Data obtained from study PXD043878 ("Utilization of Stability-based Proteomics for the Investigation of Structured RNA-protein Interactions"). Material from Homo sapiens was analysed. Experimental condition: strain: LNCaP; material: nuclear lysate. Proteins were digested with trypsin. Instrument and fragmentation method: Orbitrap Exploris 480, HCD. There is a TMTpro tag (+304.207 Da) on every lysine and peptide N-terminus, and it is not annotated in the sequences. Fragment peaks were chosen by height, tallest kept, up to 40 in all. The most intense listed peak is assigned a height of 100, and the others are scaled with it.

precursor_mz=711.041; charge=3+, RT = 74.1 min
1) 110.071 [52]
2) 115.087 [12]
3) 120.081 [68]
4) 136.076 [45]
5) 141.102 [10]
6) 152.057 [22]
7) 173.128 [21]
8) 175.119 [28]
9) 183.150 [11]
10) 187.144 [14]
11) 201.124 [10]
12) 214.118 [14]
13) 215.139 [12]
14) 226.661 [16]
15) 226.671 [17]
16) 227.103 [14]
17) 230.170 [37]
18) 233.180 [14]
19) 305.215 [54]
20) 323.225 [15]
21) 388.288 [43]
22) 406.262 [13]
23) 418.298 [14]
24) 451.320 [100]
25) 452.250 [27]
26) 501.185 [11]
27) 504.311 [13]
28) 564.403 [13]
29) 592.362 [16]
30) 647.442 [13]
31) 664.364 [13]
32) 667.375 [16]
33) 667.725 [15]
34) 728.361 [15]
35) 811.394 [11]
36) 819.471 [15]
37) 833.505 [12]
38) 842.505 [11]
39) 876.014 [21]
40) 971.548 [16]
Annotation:
immonium F	120.081
y1	175.119
whole tag	305.215
b1	452.250
b3-CH4SO	664.364
b3	728.361
b4-H2O	811.394
y7	842.505
y8	971.548
Assignment: M[Oxidation]FETM[Oxidation]AIEIEQLLAR [strong]
Formula: C87[13C]7H156N20[15N]2O29S2
Protein match: Golgi SNAP receptor complex member 1 (GOSR1, O95249)
Residues: 66-80
Organism: Homo sapiens
Order not fixed by the main ion series: F2-E3, T4-I7, I9-A14